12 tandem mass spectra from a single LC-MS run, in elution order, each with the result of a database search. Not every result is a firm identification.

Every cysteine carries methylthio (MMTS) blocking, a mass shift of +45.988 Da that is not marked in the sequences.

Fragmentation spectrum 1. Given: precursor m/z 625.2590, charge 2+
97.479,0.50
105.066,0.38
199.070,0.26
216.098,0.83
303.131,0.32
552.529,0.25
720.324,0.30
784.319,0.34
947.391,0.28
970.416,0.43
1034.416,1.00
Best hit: SQSYSSSNM(+15.99)SR
Confidence: high
Fragment matches:
y7 784.319
y8 947.391
y9 1034.416
b2 216.098
b3 303.131
y7-CH4SO 720.324
y9-CH4SO 970.416
b2-NH3 199.070

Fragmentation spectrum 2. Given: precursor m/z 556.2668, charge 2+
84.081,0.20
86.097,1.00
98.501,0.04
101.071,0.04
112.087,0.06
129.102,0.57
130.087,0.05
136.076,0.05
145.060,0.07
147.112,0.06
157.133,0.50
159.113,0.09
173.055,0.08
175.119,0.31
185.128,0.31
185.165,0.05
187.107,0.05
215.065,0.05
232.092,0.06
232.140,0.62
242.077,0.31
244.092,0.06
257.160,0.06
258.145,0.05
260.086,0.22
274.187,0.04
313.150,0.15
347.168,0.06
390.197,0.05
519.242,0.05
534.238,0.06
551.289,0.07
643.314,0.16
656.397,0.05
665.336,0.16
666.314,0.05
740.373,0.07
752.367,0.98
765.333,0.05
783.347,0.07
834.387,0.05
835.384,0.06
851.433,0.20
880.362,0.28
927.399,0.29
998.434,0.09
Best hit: LASSSFEDQK
Confidence: very high
Fragment matches:
y1 147.112
y3 390.197
y4 519.242
y5 666.314
y8 927.399
y9 998.434
b2 185.128
y1-H2O 129.102
y1-NH3 130.087
y2-H2O 257.160
y2-NH3 258.145
a2 157.133
imm(K-NH3) 84.081
imm(L/I) 86.097
imm(Q) 101.071

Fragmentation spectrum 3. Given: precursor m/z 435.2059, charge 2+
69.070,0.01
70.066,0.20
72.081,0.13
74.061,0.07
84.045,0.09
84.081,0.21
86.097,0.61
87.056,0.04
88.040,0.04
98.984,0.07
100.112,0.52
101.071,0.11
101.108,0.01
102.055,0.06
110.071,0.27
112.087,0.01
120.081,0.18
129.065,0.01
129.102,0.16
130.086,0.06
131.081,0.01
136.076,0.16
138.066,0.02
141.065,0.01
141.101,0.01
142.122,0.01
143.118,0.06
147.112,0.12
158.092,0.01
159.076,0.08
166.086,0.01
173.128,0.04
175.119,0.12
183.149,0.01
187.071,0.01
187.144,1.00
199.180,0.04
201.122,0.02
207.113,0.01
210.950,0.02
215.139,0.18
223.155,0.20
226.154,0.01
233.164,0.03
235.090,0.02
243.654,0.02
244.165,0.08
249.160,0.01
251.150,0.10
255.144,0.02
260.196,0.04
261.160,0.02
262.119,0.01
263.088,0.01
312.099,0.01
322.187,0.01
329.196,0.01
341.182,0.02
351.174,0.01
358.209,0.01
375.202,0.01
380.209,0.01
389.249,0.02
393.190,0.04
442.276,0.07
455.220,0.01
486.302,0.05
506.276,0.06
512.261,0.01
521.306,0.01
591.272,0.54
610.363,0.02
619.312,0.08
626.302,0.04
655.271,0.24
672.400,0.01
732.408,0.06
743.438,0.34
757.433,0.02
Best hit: TLCLAM(+15.99)R
Confidence: very high
Fragment matches:
y1 175.119
y3 393.190
y4 506.276
y5 655.271
b2 215.139
y1-NH3 158.092
y4-CH4SO 442.276
y5-CH4SO 591.272
a1 74.061
a2 187.144
imm(L/I) 86.097
imm(R-NH3) 112.087

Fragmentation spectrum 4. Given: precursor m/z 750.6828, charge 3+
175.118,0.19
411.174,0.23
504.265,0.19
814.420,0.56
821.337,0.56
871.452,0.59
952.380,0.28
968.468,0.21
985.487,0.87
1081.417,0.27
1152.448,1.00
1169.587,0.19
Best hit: TASREEM(+15.99)MEALNGPNVDLEK
Confidence: high
Fragment matches:
y4 504.265
y7 814.420
y8 871.452
y9 985.487
y11 1169.587
b7 821.337
b7^2 411.174
b8 952.380
b9 1081.417
b10 1152.448
y9-NH3 968.468

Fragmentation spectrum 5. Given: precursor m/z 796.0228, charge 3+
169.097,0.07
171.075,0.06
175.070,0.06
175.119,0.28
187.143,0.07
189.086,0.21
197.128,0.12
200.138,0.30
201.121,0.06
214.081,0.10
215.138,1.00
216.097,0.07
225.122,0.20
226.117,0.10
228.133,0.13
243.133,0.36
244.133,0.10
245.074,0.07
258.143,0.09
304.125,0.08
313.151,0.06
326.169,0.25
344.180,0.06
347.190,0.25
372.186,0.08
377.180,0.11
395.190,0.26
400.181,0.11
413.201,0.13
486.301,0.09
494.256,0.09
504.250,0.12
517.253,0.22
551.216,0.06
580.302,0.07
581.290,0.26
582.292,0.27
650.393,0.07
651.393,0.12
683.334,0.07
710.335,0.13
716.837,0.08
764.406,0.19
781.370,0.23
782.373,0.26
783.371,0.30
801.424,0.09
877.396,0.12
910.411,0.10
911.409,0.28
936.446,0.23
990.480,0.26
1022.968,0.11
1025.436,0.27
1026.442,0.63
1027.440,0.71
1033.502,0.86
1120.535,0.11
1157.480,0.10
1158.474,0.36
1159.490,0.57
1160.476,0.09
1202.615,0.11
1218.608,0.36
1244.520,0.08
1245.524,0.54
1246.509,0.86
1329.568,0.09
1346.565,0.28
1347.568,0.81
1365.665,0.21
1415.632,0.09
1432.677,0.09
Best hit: SSFSGASSNEPTNSPGDFLNQSR
Confidence: high
Fragment matches:
y1 175.119
y4 504.250
y6 764.406
y8 936.446
y9 1033.502
y9^2 517.253
y10 1120.535
y13 1432.677
y13^2 716.837
y14^2 781.370
b2 175.070
y13-NH3 1415.632
b3-H2O 304.125

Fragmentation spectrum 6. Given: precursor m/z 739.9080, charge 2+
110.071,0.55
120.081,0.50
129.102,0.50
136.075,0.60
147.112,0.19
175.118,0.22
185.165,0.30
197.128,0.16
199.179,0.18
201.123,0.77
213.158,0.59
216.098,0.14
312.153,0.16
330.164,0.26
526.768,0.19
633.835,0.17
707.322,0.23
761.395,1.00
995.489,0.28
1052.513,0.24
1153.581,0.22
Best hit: VLLTGPHPEFNVR
Confidence: very high
Fragment matches:
y1 175.118
y6 761.395
y8 995.489
y9 1052.513
y9^2 526.768
y10 1153.581
y11^2 633.835
b2 213.158
a2 185.165
imm(H) 110.071
imm(F) 120.081

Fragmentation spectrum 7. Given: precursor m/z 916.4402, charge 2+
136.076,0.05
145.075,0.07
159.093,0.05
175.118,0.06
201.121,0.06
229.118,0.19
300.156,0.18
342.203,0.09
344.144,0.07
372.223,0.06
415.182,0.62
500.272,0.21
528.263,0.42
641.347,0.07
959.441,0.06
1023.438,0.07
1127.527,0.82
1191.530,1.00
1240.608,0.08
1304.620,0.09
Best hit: ADLDILPAGDM(+15.99)TEIGER
Confidence: high
Fragment matches:
y1 175.118
y9 1023.438
y11 1191.530
y12 1304.620
b3 300.156
b4 415.182
b5 528.263
b6 641.347
y9-CH4SO 959.441
y11-CH4SO 1127.527
y12-CH4SO 1240.608
a5 500.272
internal DL-CO 201.121
internal DL 229.118
internal LDI 342.203
internal DLD 344.144

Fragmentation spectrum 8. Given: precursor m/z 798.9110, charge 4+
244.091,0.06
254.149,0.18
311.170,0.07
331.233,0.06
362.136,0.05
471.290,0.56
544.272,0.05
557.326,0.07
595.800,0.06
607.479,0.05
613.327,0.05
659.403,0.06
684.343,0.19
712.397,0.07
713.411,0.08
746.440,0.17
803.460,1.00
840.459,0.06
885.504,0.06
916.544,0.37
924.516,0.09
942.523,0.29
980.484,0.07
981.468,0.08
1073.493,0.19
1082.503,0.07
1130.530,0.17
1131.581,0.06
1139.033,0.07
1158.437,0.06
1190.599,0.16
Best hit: SKEVLTSSQSGDNLRTDEESIIGSSQIALK
Confidence: low
Fragment matches:
y3 331.233
y6 659.403
y7 746.440
y8 803.460
y9 916.544
b5 557.326
b20^2 1082.503
b21^2 1139.033
b11-NH3^2 544.272
b20-H2O^2 1073.493
b21-NH3^2 1130.530

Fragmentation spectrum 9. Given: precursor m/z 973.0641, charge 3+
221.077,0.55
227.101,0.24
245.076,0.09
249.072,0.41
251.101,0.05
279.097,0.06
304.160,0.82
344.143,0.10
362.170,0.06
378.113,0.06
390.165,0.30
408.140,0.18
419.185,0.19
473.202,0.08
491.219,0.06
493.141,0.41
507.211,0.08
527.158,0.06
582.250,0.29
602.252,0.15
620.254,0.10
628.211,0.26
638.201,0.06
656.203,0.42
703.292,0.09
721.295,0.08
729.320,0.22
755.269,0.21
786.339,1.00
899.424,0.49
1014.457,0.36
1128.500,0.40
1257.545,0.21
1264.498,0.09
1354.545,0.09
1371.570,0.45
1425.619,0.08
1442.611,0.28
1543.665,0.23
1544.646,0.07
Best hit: CVEDYVPEYTETANENDLGFYDER
Confidence: very high
Fragment matches:
y2 304.160
y3 419.185
y4 582.250
y5 729.320
y6 786.339
y7 899.424
y8 1014.457
y9 1128.500
y10 1257.545
y11 1371.570
y12 1442.611
y13 1543.665
b2 249.072
b3 378.113
b4 493.141
b5 656.203
b6 755.269
y11-NH3 1354.545
b5-H2O 638.201
a2 221.077
a5 628.211
internal PE 227.101
internal ED 245.076
internal DY-CO 251.101
internal DY 279.097
internal VED 344.143
internal PEY 390.165
internal EDY 408.140
internal PEYTE 620.254

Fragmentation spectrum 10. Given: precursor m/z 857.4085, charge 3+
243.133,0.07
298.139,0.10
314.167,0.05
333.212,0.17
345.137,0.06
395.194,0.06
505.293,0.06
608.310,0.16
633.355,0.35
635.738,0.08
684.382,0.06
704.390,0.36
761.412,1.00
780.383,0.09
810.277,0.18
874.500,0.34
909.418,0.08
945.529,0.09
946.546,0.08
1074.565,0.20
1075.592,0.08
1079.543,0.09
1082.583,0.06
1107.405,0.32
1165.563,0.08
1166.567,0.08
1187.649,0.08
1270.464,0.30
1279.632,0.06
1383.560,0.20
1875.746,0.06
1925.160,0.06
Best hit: KCDSSENPAEYILEAIGAGATASVK
Confidence: very high
Fragment matches:
y3 333.212
y5 505.293
y7 633.355
y8 704.390
y9 761.412
y10 874.500
y11 945.529
y12 1074.565
y13 1187.649
b7 810.277
b10 1107.405
b11 1270.464
b11^2 635.738
b12 1383.560
internal LE 243.133
internal PAE 298.139
internal LEA 314.167

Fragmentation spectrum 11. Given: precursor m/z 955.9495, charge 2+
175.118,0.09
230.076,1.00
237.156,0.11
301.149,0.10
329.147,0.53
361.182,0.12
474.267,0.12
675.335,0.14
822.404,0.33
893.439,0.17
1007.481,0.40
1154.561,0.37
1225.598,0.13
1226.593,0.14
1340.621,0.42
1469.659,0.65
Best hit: DNVLEDAFNAFNSIGER
Confidence: very high
Fragment matches:
y1 175.118
y3 361.182
y4 474.267
y6 675.335
y7 822.404
y8 893.439
y9 1007.481
y10 1154.561
y11 1225.598
y12 1340.621
y13 1469.659
b2 230.076
b3 329.147
a3 301.149
y11+i 1226.593

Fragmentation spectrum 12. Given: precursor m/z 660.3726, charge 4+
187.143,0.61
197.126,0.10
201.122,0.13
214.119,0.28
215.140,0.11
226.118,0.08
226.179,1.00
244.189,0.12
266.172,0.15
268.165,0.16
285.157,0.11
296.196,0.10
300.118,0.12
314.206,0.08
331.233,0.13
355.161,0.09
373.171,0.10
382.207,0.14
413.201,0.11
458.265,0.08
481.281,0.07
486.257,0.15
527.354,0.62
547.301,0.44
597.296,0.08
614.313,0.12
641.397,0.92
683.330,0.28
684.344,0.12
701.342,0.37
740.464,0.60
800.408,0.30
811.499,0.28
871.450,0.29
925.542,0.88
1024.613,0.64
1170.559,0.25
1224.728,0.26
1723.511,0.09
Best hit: DKEIQSVASETLISIVNAVNPVAIK
Confidence: very high
Fragment matches:
y3 331.233
y5 527.354
y6 641.397
y7 740.464
y8 811.499
y9 925.542
y10 1024.613
y12 1224.728
b3 373.171
b4 486.257
b5 614.313
b6 701.342
b7 800.408
b8 871.450
y3-NH3 314.206
b2-H2O 226.118
b3-H2O 355.161
b6-H2O 683.330
b11-H2O 1170.559
internal TL-CO 187.143
internal PV 197.126
internal IS 201.122
internal VN 214.119
internal TL 215.140
internal PVA 268.165
internal VNA 285.157
internal AVNP 382.207

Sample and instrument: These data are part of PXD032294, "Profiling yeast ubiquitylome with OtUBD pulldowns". Taxonomy: Saccharomyces cerevisiae. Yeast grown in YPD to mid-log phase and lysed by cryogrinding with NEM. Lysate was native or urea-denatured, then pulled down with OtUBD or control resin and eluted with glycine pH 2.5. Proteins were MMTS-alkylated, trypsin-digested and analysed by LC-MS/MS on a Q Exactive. Conditions of this sample: material: whole cell lysate, affinity pulldown eluate; medium: YPD; time: mid-exponential phase. Digestion of the proteins employed trypsin. What were the spectra measured on? Q Exactive.